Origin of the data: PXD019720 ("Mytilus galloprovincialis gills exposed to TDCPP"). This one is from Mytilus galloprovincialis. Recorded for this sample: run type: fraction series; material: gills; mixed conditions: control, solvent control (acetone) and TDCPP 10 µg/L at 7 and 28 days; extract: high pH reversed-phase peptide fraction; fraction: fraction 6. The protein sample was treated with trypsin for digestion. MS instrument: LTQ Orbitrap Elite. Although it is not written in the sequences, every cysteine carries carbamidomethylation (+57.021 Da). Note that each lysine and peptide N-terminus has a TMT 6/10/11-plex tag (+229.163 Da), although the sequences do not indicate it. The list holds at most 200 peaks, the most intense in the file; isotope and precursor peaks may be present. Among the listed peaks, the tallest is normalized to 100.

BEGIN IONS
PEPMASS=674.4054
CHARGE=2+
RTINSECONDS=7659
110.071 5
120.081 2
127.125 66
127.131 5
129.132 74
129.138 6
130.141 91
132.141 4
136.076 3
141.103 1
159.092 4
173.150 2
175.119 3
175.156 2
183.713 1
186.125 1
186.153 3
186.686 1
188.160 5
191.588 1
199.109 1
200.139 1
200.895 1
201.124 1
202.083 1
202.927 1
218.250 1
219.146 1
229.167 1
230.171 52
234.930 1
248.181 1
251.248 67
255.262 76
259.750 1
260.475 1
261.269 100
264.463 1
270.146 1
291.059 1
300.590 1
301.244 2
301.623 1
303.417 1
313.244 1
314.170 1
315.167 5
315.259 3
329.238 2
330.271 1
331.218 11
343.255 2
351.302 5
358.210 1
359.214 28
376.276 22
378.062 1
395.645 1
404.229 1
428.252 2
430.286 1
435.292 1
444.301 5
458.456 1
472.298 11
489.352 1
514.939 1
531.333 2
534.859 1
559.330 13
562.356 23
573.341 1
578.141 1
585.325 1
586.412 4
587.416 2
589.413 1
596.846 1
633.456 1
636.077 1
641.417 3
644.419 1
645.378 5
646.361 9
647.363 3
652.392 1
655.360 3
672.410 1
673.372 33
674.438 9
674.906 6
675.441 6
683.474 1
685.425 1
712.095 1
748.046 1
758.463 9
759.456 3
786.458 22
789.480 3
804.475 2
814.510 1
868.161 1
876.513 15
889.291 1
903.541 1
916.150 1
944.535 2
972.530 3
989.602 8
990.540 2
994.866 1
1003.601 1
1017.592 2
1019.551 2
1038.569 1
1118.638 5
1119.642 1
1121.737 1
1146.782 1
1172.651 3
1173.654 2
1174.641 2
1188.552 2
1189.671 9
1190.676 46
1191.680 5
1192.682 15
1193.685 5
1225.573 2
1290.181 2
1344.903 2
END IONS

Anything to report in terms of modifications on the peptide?
None.

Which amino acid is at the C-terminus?
Lysine, written K.

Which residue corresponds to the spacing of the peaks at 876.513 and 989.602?
Gap: 113.089 | Match: leucine or isoleucine (L/I) | Residue mass: 113.084

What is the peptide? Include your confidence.
EISNIWK, 0.90

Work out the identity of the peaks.
tag reporter (127.125); tag reporter (127.131); tag reporter (129.132); tag reporter (129.138); tag reporter (130.141); immonium W (159.092); cleaved tag (230.171); int. ISN (315.167); a1 (331.218); b1 (359.214); y1 (376.276); int. ISNI (428.252); a2 (444.301); b2 (472.298); a3 (531.333); b3 (559.330); y2 (562.356); b4-H2O (655.360); a5 (758.463); b5 (786.458); y4 (789.480); y5 (876.513); a6 (944.535); b6 (972.530); y6 (989.602)

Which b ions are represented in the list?
b1, b2, b3, b5 and b6.

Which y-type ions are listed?
y1, y2, y4, y5 and y6.

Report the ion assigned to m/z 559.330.
The ion b3 gives the peak at m/z 559.330; it corresponds to the first 3 residues (EIS), charge 1+.

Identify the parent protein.
NADH dehydrogenase [ubiquinone] 1 alpha subcomplex subunit 6 (MGAL_10B010679, A0A8B6BYB8), residues 328 to 334; it is shared, with other genes numbering 1.